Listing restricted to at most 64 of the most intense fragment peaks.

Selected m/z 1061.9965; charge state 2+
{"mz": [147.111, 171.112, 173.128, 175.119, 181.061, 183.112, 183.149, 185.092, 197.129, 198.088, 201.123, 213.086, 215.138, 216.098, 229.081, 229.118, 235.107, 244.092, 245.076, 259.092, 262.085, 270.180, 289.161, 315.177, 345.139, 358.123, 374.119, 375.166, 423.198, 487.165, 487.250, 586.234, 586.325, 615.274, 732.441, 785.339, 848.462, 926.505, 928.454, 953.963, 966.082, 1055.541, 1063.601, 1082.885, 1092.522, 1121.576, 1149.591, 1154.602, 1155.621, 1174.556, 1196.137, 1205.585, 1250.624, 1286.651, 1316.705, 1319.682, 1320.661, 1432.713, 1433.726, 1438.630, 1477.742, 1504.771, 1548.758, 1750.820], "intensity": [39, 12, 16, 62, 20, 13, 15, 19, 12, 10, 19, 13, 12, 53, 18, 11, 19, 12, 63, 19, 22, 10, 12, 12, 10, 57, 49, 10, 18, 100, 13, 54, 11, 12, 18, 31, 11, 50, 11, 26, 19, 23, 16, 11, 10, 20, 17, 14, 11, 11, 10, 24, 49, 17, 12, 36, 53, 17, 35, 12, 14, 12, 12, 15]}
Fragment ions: 147.11 = y1, 198.09 = b2-H2O, 216.10 = b2, 345.14 = b3, 1205.59 = y10-NH3, 1319.68 = y11
Proposed sequence: SQETPTC(+57.02)PNC(+57.02)LSVLNQFK
Estimated confidence: 0.60
Other candidates: none in contention
Observed mass: 2121.978 Da

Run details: The sample derives from Schistosoma mansoni. Conditions of this sample: material: male head; time: adult, 45 days after mouse infection; sex: male. Proteins were digested with trypsin.